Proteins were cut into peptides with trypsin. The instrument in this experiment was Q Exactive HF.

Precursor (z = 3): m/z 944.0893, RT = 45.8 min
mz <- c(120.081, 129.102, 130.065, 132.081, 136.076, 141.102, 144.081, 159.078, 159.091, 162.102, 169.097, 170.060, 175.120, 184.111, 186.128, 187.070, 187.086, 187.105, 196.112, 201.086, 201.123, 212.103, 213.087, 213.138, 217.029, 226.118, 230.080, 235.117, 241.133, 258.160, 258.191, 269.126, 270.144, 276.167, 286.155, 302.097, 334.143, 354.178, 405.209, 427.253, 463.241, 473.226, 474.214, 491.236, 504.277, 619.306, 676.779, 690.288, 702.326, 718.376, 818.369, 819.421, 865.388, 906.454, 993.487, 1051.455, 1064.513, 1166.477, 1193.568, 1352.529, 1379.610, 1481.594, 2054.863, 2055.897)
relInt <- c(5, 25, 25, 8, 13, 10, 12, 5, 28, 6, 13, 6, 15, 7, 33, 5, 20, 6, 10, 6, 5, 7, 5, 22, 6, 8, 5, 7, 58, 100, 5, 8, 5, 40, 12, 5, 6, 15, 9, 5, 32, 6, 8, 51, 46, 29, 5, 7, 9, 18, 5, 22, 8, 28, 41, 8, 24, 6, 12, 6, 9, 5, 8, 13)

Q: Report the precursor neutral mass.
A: 2829.246 Da, the result of (m/z minus 1.00728) times 3.

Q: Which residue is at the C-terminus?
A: R (arginine).

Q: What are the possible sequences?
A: WVPAGQHPNYGEDGEEASSTVDVETR [very high, 99%]

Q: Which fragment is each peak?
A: 175.120 (y1), 276.167 (y2), 405.209 (y3), 504.277 (y4), 619.306 (y5), 718.376 (y6), 819.421 (y7), 906.454 (y8), 993.487 (y9), 1064.513 (y10), 1193.568 (y11), 2054.863 (y19), 286.155 (b2), 258.160 (a2), 141.102 (internal PA-28), 159.078 (internal AS), 169.097 (internal PA), 187.070 (internal GE), 201.086 (internal EA), 201.123 (internal TV), 212.103 (internal PN), 226.118 (internal PAG), 235.117 (internal HP), 302.097 (internal GED), 354.178 (internal PAGQ), 491.236 (internal PAGQH), 136.076 (Y immonium), 159.091 (W immonium)

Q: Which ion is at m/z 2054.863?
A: What appears at m/z 2054.863 is y19, namely the last 19 residues (PNYGEDGEEASSTVDVETR), charge 1+.

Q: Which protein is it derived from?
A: Sphingolipid long chain base-responsive protein PIL1 (ALT_0710, A0AAN4T750, Aspergillus lentulus), residues 308 to 333.

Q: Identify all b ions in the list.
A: b2.

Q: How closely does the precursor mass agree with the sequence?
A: Expected m/z 944.0899; deviation -0.6 ppm.